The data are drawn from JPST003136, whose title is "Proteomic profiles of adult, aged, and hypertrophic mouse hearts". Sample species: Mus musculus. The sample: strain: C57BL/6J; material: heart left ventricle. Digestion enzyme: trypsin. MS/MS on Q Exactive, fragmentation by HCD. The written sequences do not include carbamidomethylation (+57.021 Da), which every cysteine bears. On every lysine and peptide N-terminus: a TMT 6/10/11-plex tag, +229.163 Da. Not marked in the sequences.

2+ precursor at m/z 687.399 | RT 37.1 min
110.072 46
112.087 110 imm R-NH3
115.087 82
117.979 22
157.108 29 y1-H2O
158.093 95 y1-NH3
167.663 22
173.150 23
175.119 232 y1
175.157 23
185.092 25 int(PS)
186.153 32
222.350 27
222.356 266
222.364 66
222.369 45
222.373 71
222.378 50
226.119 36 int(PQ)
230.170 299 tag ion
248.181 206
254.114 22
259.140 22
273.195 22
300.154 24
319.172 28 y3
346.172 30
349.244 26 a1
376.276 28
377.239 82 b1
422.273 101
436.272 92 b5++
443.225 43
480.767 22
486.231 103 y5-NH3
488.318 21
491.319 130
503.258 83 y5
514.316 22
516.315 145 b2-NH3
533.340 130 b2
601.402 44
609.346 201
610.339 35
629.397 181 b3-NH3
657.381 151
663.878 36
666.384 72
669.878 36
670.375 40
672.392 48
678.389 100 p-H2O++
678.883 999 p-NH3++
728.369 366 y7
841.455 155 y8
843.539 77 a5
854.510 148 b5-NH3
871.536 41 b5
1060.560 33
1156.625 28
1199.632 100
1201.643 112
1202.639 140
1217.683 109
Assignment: FRLPQPSSGR
Probability correct: 98%
Competing matches: none
Mods: only the fixed ones | Formula: C58[13C]4H101N18[15N]O16 | Bond coverage: 6 of 9 | Species: Mus musculus | Order not fixed by the main ion series: P4-Q5, P6-S7, S8-G9